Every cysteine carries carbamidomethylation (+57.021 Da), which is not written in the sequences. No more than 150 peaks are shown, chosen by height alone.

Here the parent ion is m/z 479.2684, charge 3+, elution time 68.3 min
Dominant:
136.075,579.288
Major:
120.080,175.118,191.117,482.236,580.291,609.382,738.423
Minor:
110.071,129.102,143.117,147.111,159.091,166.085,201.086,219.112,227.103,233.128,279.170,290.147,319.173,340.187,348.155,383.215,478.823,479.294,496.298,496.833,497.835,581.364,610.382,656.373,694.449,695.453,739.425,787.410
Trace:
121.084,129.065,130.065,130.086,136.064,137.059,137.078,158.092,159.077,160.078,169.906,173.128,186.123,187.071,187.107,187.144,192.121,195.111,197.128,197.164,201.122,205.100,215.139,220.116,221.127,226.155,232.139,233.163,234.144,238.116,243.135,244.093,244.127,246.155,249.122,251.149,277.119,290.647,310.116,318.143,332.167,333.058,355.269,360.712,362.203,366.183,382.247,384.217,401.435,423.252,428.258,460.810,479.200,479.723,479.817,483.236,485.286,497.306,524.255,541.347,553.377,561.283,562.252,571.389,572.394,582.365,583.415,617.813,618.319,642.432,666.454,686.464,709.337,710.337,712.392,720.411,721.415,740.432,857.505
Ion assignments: 175.118 y1; 319.173 y3; 482.236 y4; 579.288 y5; 290.147 y5++; 355.269 b3; 581.364 b5; 694.449 b6; 857.505 b7; 158.092 y1-NH3; 561.283 y5-H2O; 666.454 a6; 318.143 internal-PYG; 340.187 internal-IPE; 136.075 imm(Y); 137.078 imm(Y) M+1; 290.647 y5++ M+1; 483.236 y4 M+1; 580.291 y5 M+1; 582.365 b5 M+1; 695.453 b6 M+1
Call: KIIPELYPYGSR
How sure: secure
Not ruled out: -
Elemental formula: C68H106N16O18; Calculated monoisotopic mass: 1434.7871 Da; Precursor mass error: -2.6 ppm; Explained intensity: 32%; Backbone bonds with an ion: 7 of 11; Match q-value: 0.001; Observed mass: 1434.783 Da; Residues whose order the peaks leave open: K1-I3, P4-E5, G10-S11

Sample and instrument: Species of origin: Arabidopsis thaliana. Experimental condition: genotype: PRR9:PRR9-GFP transgenic; material: seedlings; treatment: blue light 40 µmol m-2 s-1; time: 5 h blue light from ZT0 (ZT5); medium: MS medium with 3% sucrose; extract: GFP-Trap immunoprecipitation of PRR9-GFP, on-bead trypsin digest. Protein cleavage by trypsin. How were the spectra acquired? On Orbitrap Fusion Lumos, using HCD.